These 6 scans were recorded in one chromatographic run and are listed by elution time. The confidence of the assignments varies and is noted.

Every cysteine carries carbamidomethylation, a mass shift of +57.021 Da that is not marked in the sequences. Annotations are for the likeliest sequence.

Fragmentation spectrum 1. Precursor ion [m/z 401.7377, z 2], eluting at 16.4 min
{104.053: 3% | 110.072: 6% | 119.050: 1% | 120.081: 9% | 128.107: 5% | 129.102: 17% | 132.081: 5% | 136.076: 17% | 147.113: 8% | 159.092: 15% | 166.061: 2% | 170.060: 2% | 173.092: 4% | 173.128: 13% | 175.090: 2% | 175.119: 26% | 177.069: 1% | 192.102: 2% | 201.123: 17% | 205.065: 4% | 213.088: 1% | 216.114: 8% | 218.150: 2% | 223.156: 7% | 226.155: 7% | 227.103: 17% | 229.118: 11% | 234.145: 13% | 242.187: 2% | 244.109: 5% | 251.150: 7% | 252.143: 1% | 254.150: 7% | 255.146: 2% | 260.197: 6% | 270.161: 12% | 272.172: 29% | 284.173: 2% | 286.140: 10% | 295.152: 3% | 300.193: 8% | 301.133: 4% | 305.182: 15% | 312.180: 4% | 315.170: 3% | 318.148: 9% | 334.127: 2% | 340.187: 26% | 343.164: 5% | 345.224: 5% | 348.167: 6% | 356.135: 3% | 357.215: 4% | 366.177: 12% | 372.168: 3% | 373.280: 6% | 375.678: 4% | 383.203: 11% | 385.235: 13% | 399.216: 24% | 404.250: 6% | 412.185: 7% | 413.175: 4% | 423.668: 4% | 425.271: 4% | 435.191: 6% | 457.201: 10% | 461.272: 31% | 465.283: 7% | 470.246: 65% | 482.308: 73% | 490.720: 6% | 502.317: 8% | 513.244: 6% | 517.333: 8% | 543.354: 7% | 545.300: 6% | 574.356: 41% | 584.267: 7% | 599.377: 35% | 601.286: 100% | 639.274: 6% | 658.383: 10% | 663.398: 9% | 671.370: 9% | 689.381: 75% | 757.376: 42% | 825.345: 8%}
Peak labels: 147.113 (y1+), 234.145 (y2+), 305.182 (y3+), 404.250 (y4+), 461.272 (y5+), 574.356 (y6+), 689.381 (y7+), 229.118 (b2+), 129.102 (y1-H2O+), 671.370 (y7-H2O+), 201.123 (a2+), 286.140 (internal-DLG)
Match: LDLGVASK (99%)

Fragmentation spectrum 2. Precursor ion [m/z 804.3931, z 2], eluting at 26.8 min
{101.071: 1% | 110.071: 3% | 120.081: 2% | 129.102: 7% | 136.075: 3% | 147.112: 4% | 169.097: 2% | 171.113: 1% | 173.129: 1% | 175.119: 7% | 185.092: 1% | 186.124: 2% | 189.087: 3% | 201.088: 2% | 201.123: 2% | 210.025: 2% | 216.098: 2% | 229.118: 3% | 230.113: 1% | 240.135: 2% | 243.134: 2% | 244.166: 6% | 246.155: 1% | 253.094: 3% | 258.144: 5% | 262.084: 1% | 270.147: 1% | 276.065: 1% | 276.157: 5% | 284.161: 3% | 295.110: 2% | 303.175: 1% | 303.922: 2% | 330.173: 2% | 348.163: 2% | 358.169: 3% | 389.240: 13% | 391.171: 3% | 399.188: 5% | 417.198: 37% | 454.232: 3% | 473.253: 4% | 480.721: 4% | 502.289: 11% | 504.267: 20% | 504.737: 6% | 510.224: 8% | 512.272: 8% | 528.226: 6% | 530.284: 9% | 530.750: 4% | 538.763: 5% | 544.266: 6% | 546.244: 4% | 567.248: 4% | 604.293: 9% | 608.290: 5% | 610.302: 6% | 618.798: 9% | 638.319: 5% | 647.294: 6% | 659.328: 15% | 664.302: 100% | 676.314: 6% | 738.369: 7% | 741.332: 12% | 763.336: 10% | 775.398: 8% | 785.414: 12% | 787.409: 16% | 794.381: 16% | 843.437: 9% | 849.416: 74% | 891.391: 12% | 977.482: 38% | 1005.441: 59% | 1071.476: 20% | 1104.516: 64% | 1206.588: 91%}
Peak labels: -
Match: unknown

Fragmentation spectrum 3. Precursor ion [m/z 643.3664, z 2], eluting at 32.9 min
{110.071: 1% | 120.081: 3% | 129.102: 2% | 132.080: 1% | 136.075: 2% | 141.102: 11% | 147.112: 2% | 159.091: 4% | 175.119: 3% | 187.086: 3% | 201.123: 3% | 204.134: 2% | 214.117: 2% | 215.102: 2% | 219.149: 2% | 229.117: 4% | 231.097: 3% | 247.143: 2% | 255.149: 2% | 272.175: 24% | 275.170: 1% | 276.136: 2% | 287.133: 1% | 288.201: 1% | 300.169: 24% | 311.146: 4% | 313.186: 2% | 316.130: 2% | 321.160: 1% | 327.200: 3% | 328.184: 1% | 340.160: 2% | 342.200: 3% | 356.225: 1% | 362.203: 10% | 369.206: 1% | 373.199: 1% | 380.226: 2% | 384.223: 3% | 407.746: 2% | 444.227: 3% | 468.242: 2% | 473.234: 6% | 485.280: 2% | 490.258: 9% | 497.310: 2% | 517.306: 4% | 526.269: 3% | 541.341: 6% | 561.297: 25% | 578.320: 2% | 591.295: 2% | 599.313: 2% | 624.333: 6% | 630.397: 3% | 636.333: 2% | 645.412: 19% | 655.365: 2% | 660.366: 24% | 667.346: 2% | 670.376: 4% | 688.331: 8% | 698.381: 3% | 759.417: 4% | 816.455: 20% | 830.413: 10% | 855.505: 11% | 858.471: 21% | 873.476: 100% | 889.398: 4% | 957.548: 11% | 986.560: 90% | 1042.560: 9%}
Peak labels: 175.119 (y1+), 517.306 (y5+), 630.397 (y6+), 858.471 (y8+), 957.548 (y9+), 215.102 (b2+), 328.184 (b3+)
Match: VDLVNNLGTIAR selected as M+1 (35%) or something unlisted (65%)

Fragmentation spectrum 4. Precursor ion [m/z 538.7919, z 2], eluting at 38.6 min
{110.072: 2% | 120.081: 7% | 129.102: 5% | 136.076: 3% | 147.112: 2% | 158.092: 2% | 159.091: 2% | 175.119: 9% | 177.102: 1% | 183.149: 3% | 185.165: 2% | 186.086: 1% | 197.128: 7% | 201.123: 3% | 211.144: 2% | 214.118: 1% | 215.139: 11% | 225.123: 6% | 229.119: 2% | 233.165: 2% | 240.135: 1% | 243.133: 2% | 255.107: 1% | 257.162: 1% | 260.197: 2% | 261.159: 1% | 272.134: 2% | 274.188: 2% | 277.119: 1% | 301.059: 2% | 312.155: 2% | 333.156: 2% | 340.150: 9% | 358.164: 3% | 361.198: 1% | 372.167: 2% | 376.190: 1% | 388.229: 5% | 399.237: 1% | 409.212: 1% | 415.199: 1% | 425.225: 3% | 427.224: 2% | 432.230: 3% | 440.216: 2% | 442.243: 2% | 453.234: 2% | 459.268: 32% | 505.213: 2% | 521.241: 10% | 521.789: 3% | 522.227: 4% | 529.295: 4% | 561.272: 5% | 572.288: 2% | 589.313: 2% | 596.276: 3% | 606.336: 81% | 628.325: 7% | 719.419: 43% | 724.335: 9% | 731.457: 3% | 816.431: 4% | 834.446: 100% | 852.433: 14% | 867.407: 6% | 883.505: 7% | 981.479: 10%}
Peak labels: 175.119 (y1+), 274.188 (y2+), 388.229 (y3+), 459.268 (y4+), 606.336 (y5+), 719.419 (y6+), 834.446 (y7+), 243.133 (b2+), 358.164 (b3+), 158.092 (y1-NH3+), 257.162 (y2-NH3+), 442.243 (y4-NH3+), 589.313 (y5-NH3+), 816.431 (y7-H2O+), 409.212 (y7-NH3++), 225.123 (b2-H2O+), 340.150 (b3-H2O+), 453.234 (b4-H2O+), 215.139 (a2+), 186.086 (internal-AN), 201.123 (internal-LD-CO), 214.118 (internal-NV), 229.119 (internal-LD), 233.165 (internal-LF-CO), 261.159 (internal-LF), 333.156 (internal-FAN), 120.081 (Imm-F)
Match: ELDLFANVR (90%)

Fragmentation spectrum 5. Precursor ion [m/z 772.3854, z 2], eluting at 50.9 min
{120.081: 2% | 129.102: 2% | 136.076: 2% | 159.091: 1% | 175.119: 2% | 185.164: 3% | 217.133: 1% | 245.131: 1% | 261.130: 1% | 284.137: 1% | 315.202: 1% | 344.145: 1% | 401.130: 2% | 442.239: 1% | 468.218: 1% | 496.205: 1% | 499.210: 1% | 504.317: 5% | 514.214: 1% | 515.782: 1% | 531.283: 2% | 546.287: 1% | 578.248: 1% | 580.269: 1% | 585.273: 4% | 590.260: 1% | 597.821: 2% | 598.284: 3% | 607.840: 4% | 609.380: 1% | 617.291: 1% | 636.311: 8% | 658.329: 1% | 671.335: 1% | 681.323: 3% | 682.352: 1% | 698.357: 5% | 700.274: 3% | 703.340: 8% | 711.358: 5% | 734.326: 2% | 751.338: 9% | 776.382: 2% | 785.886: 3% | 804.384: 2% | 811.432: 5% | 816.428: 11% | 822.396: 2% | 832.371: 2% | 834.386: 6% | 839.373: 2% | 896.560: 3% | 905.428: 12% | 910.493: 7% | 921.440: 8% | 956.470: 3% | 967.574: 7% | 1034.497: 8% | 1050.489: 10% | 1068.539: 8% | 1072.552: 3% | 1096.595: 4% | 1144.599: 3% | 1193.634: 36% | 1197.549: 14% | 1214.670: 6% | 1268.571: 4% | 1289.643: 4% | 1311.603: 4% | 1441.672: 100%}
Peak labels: -
Match: no reliable match

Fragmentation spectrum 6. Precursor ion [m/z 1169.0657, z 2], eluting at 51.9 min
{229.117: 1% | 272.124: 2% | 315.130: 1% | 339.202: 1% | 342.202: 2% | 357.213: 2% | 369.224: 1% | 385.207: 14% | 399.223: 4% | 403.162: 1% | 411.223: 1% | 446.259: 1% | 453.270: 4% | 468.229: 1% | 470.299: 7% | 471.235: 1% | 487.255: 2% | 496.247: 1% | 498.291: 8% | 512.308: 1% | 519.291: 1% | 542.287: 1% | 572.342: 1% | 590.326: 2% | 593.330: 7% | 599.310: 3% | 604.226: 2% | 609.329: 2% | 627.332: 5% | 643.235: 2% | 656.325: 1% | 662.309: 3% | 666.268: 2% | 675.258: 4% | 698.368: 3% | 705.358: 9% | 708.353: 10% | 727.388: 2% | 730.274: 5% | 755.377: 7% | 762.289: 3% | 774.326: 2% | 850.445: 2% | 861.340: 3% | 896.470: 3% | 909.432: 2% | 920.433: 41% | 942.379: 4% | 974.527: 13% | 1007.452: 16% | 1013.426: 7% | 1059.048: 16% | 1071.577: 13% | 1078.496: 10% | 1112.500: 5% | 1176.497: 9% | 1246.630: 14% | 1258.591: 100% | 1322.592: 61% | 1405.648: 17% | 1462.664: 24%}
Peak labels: 446.259 (y4+), 593.330 (y5+), 708.353 (y6+), 920.433 (y8+), 1007.452 (y9+), 1078.496 (y10+), 1322.592 (y12+), 385.207 (b4+), 498.291 (b5+), 1258.591 (y12-CH4SO+), 357.213 (a4+), 470.299 (a5+), 272.124 (internal-GVD), 342.202 (internal-DII), 403.162 (internal-PM(ox)AS), 604.226 (internal-PDDFE), 675.258 (internal-PDDFEA)
Match: LGVDIIEAGFPM(ox)ASPDDFEAVK (90%)

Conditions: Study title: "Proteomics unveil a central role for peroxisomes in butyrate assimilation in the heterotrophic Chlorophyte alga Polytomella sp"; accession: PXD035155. Origin (species): Polytomella sp. SAG 198.80. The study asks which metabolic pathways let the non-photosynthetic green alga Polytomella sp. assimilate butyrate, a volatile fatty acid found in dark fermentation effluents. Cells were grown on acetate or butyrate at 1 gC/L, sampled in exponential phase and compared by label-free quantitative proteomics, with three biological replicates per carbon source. Conditions of this sample: strain: SAG 198.80; material: cells; medium: HBP medium with butyrate (1 gC/L); time: exponential growth phase. Cleavage enzyme: trypsin. MS used: Q Exactive HF.